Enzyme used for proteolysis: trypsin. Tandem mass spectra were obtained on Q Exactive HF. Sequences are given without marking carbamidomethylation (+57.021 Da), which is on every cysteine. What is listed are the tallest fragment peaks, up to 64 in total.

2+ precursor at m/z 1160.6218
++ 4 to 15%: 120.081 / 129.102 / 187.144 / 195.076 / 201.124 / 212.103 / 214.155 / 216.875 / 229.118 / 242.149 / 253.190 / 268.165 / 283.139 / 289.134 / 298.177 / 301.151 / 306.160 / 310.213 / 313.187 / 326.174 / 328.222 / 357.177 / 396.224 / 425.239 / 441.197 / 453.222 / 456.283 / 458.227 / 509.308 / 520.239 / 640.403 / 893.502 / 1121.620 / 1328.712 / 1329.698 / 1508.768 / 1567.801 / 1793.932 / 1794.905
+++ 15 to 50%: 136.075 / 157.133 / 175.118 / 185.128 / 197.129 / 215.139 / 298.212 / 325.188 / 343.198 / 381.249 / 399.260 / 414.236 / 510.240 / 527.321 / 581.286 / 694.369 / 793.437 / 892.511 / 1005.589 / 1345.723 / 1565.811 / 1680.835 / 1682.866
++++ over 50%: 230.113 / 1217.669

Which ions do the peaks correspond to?
175.12,y1 +R
306.16,y2 +M
453.22,y3 +F
581.29,y5 +AG
694.37,y6 +L
793.44,y7 +V
892.51,y8 +V
1005.59,y9 +I
1217.67,y11 +PD
1345.72,y12 +Q
1565.81,y14 +GY
1680.84,y15 +D
1793.93,y16 +I
185.13,b2 +AL
298.21,b3 +I
399.26,b4 +T
527.32,b5 +Q
640.40,b6 +I
289.13,y2-NH3
1328.71,y12-NH3
381.25,b4-H2O
509.31,b5-H2O
157.13,a2
187.14,IT-CO internal
197.13,IT-H2O internal
201.12,ID-CO internal
212.10,TQ-H2O internal
214.16,QI-CO internal
215.14,IT internal
229.12,ID internal
230.11,TQ internal
242.15,QI internal
310.21,LIT-H2O internal
325.19,ITQ-H2O internal
328.22,LIT internal
343.20,ITQ internal
357.18,QID internal
425.24,PDIV internal
456.28,LITQ internal
458.23,TQID internal
120.08,F immonium
136.08,Y immonium

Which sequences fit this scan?
ALITQIDGYQPDIVVLAGFMR
Chance of being right: 99%